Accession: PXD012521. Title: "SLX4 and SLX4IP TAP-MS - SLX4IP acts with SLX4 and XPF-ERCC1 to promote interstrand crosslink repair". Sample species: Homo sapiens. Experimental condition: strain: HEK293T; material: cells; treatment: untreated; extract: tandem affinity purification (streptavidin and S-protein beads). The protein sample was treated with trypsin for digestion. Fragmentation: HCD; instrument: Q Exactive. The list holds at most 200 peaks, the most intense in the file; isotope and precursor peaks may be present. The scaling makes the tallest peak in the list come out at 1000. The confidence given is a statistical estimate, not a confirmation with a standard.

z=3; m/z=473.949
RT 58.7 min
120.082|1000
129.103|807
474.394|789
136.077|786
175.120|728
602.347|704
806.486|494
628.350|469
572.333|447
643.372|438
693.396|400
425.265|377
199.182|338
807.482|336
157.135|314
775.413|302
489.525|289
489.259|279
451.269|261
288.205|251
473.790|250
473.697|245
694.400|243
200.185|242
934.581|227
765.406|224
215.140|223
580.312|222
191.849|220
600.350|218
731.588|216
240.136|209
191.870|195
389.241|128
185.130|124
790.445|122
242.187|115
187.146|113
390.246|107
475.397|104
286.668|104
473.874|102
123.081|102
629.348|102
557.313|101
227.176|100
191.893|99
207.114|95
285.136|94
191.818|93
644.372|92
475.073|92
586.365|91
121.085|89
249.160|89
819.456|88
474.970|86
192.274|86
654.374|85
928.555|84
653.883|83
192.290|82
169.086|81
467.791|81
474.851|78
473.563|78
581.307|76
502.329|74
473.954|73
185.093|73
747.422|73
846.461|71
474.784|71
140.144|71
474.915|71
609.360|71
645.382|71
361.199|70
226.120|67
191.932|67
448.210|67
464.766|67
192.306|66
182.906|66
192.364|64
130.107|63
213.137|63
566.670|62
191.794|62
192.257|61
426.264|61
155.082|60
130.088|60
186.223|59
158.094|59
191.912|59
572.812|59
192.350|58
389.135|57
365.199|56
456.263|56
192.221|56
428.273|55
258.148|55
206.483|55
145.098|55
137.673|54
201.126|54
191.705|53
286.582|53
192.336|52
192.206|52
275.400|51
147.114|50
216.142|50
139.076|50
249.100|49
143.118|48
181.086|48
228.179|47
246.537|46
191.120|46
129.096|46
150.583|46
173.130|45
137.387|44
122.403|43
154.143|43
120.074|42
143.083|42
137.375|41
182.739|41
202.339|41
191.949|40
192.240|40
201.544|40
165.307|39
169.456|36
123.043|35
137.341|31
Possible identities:
1. LAATEKLLEYLR - 0.99
Modified residues: none
Formula: C65H110N16O19
Intensity explained: 23%
Protein: Myb-binding protein 1A (MYBBP1A, Q9BQG0)
Protein positions: 51-62
Protein's organism: Homo sapiens
Neutral mass: 1418.825 Da
Assignments: 136.077 imm(Y), 175.120 y1, 806.486 y6, 693.396 y5, 807.482 y6 iso1, 157.135 a2, 451.269 y3, 288.205 y2, 694.400 y5 iso1, 934.581 y7, 580.312 y4, 185.130 b2, 653.883 y11++, 467.791 y7++, 609.360 y10-H2O++, 158.094 y1-NH3
Probably mixed in: LRGETAFAFHLR, charge 3, m/z 473.27; its peaks: 425.265 y3, 456.263 b4, 572.333 y4, 628.350 b6, 643.372 y5, 775.413 b7, 790.445 y6